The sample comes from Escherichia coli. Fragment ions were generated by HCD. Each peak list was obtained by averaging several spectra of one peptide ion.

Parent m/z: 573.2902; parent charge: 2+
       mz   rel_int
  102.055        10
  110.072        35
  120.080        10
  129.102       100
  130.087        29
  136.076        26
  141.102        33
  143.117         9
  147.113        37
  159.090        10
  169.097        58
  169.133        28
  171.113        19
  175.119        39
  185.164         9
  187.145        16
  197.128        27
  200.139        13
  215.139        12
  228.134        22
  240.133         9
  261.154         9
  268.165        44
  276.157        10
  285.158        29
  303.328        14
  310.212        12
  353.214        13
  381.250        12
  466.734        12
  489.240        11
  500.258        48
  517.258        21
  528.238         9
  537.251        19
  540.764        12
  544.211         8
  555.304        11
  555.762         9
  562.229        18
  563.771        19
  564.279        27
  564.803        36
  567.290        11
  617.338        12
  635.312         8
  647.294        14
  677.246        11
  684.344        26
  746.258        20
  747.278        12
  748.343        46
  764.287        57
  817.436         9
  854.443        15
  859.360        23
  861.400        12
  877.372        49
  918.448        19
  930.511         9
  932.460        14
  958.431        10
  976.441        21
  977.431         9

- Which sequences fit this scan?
  LNGITM(ox)PNNR (confident)

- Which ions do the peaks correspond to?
  175.119: y1 | 200.139: a2 | 228.134: b2 | 285.158: b3 | 500.258: y4 | 647.294: y5 | 684.344: y6-CH4SO | 748.343: y6 | 854.443: y8-CH4SO | 918.448: y8

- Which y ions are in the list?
  y1, y4, y5, y6 and y8.

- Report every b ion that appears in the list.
  b2 and b3.

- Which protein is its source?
  Peptidyl-lysine N-acetyltransferase PatZ (patZ, P76594), residues 843 to 852.